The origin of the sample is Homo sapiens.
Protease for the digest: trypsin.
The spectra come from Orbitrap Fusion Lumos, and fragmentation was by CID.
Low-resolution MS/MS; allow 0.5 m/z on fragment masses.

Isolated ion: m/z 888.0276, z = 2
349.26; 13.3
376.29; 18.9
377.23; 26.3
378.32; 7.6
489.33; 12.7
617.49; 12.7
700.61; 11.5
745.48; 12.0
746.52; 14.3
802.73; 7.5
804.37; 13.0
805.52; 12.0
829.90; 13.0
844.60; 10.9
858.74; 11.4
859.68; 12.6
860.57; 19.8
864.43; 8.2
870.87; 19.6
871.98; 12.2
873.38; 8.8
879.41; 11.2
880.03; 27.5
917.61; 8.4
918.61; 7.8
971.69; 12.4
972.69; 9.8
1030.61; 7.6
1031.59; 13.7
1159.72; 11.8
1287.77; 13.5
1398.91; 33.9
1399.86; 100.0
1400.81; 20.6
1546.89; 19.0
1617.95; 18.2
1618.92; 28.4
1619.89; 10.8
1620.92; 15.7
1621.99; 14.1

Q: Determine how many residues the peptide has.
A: It contains 11 residues.

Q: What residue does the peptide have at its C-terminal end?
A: Lysine, written K.

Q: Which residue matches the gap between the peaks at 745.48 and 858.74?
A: That is a gap of 113.26, so it matches leucine or isoleucine (L/I) (residue mass 113.08).

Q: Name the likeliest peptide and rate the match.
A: [TMT6plex]-FPNSELLQQLK[TMT6plex] (confidence 99%)

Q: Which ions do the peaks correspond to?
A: 376.29: y1, 489.33: y2, 617.49: y3, 745.48: y4, 858.74: y5, 971.69: y6, 1398.91: y10, 377.23: b1, 804.37: b5, 917.61: b6, 1030.61: b7, 1399.86: b10, 349.26: a1, 378.32: b1 iso1, 972.69: y6 iso1, 1400.81: b10 iso1

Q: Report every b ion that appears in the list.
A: b1, b5, b6, b7 and b10.

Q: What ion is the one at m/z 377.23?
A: Peak m/z 377.23 -> b1: the first residue (F), charge 1+.